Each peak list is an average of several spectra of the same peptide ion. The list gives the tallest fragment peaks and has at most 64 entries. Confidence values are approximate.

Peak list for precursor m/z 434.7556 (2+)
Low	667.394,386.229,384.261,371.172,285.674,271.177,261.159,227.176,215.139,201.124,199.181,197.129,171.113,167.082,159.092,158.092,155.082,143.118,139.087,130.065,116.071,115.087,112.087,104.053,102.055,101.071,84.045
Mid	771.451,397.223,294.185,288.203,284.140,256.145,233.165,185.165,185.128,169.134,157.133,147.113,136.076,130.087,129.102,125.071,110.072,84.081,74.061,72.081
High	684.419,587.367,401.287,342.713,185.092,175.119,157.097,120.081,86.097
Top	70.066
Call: PSPWIIR (prob. 0.99)
Chemical formula: C42H65N11O9
Monoisotopic mass: 867.4967 Da
Bonds covered: 6 of 6
From protein: Ribonucleotide monophosphatase NagD (nagD, P0AF24)
Location: 177-183
Fragment annotation: [(70.066, "imm(P)"), (157.097, "a2"), (342.713, "y5²⁺"), (86.097, "imm(L/I)"), (684.419, "y5"), (587.367, "y4"), (175.119, "y1"), (185.092, "b2"), (401.287, "y3"), (771.451, "y6"), (284.140, "int PW"), (256.145, "int PW-CO"), (288.203, "y2"), (397.223, "int PWI"), (294.185, "y4²⁺"), (159.092, "imm(W)"), (167.082, "b2-H2O"), (271.177, "y2-NH3"), (199.181, "int II-CO"), (158.092, "y1-NH3"), (386.229, "y6²⁺"), (371.172, "int SPW"), (667.394, "y5-NH3"), (285.674, "y4-NH3²⁺"), (112.087, "imm(R-NH3)"), (384.261, "y3-NH3"), (227.176, "int II")]

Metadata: Sample: Escherichia coli. Tandem mass spectra were obtained by HCD.